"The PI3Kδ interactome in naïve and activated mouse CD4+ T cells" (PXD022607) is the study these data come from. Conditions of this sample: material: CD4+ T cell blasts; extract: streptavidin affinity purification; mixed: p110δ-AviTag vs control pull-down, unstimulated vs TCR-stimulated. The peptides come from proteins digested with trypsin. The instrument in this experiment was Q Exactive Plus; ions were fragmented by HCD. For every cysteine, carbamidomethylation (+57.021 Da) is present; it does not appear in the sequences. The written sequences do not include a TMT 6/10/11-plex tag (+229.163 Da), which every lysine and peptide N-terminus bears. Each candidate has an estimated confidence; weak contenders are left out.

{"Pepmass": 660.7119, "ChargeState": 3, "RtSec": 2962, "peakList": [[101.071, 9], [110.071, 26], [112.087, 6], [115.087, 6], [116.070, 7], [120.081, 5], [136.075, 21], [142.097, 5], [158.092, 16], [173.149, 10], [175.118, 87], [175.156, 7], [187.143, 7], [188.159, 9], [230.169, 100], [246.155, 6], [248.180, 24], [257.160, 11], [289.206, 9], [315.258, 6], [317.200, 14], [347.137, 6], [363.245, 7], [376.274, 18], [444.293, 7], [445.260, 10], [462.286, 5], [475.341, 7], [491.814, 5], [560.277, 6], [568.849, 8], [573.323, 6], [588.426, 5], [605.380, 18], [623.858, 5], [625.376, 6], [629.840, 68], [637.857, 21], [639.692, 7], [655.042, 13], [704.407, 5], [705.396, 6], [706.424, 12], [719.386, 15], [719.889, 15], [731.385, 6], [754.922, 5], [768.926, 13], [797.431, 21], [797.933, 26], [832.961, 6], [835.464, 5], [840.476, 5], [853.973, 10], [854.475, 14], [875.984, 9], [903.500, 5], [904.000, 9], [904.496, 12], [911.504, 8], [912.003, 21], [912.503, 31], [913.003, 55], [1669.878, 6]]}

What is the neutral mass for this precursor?
Subtract 1.00728 from the m/z and multiply the result by 3: 1979.114 Da.

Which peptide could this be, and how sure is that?
SQQSAGKEYVGIVR
Estimated probability: 99%

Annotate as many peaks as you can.
175.118 y1+
444.293 y4+
706.424 y6+
835.464 y7+
625.376 y9++
704.407 y11++
317.200 b1+
445.260 b2+
573.323 b3+
731.385 b5+
637.857 b8++
719.386 b9++
768.926 b10++
797.431 b11++
853.973 b12++
903.500 b13++
158.092 y1-NH3+
257.160 y2-NH3+
289.206 a1+
655.042 p-NH3+++
101.071 Q immonium
112.087 R-NH3 immonium
136.075 Y immonium
230.169 whole tag
719.889 b9++ 13C
797.933 b11++ 13C
854.475 b12++ 13C
904.000 b13++ 13C
904.496 b13++ 13C2